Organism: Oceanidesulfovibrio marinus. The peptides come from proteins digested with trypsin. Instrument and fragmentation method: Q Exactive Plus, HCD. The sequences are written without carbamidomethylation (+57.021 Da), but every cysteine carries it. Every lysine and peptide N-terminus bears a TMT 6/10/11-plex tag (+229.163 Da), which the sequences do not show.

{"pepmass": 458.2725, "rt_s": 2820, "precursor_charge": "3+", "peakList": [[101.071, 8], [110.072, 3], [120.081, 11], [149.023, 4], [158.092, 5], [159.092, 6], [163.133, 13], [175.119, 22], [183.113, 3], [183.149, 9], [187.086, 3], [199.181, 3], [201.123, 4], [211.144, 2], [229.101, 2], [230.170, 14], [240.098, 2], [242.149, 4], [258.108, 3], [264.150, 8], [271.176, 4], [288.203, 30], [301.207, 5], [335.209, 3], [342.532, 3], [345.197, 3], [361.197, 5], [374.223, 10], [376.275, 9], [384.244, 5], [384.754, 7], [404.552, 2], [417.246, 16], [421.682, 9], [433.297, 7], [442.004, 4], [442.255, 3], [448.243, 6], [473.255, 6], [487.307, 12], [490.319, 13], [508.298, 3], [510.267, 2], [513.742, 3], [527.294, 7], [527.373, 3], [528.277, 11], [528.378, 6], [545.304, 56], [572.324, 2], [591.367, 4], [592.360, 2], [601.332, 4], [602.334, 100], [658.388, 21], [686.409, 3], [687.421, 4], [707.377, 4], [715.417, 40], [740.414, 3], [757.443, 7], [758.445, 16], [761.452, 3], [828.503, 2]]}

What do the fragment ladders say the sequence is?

The 3+ precursor at m/z 458.2725 corresponds to a neutral mass of 1371.796 Da.

y ions: C-terminus first, starting mass water plus a proton (19.018):
y1 175.119: +156.101 = R
y2 288.203: +113.084 = L/I
y3 417.246: +129.043 = E
y4 545.304: +128.058 = Q
y5 658.388: +113.084 = L/I
Mass difference, last y ion to MH+: 714.41 = an unassigned stretch

In the b series, reading runs from the N-terminus and begins at a proton (1.007):
b2 374.223: +373.216 = possibly G + S, after taking off the terminal +229.16 (order not shown)
b3 487.307: +113.084 = L/I
b4 602.334: +115.027 = D
b5 715.417: +113.083 = L/I
b6 828.503: +113.086 = L/I

Putting the steps together: (373.216 Da)LDLLQELR. This is not a full sequence. I and L are not distinguished.

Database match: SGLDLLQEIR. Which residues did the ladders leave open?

Gap 373.216 -> [+229.1629]-SG (373.216)
The whole peptide comes to 1371.792 Da, against 1371.796 measured.

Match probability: 99%
Fragment annotation: 101.07 is Imm-Q | 158.09 is y1-NH3 | 175.12 is y1 | 230.17 is cleaved tag | 240.10 is int. QE-H2O | 242.15 is int. LQ | 258.11 is int. QE | 264.15 is y4-H2O 2+ | 271.18 is y2-NH3 | 288.20 is y2 | 374.22 is b2 | 417.25 is y3 | 487.31 is b3 | 527.29 is y4-H2O | 528.28 is y4-NH3 | 545.30 is y4 | 602.33 is b4 | 658.39 is y5 | 687.42 is a5 | 715.42 is b5 | 828.50 is b6